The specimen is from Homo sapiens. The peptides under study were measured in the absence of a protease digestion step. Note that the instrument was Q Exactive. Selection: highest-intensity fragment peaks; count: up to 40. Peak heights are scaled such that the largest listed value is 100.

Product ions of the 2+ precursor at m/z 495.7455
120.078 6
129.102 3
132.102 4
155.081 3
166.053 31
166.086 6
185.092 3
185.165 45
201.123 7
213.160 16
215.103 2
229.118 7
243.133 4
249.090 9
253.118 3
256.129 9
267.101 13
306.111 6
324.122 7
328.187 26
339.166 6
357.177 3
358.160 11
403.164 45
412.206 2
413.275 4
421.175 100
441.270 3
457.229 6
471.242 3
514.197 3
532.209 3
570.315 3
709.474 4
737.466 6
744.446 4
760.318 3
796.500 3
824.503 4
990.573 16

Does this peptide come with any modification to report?
Yes. The peptide carries the following: oxidation on M9.

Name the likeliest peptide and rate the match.
LVDLEPGTM[Oxidation]
Assignment confidence: 0.99

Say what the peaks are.
166.053 y(1), 267.101 y(2), 324.122 y(3), 421.175 y(4), 213.160 b(2), 328.187 b(3), 441.270 b(4), 570.315 b(5), 249.090 y(2)-H2O, 306.111 y(3)-H2O, 357.177 y(4)-CH4SO, 403.164 y(4)-H2O, 532.209 y(5)-H2O, 760.318 y(7)-H2O, 185.165 a(2), 413.275 a(4), 155.081 internal PG, 201.123 internal DL-CO, 215.103 internal VD, 229.118 internal DL, 243.133 internal LE, 256.129 internal PGT, 358.160 internal DLE, 457.229 internal VDLE

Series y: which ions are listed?
y1, y2, y3 and y4.